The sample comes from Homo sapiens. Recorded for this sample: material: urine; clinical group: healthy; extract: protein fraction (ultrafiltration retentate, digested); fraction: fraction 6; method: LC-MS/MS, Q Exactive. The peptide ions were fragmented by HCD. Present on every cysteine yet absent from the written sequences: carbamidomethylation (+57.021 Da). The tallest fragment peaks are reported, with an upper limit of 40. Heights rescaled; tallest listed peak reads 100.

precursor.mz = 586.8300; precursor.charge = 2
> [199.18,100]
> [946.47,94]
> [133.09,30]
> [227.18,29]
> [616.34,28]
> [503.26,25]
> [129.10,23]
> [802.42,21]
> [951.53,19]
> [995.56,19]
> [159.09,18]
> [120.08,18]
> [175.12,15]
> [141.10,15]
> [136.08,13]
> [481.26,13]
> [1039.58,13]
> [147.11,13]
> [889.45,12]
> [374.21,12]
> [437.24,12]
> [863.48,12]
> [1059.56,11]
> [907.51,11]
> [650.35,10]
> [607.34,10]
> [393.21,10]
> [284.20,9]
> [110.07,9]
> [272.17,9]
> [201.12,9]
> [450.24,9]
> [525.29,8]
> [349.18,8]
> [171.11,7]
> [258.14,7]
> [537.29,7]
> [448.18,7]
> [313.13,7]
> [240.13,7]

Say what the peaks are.
199.18	a2
946.47	y8
227.18	b2
616.34	y5
503.26	y4
802.42	y6
159.09	W immonium
175.12	y1
889.45	y7
374.21	y3
1059.56	y9
284.20	b3
171.11	int LG
258.14	int LGS
240.13	int LGS-H2O

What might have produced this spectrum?
  LLGSWLEQAR - probable

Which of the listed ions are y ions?
y1, y3, y4, y5, y6, y7, y8 and y9.

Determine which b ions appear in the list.
b2 and b3.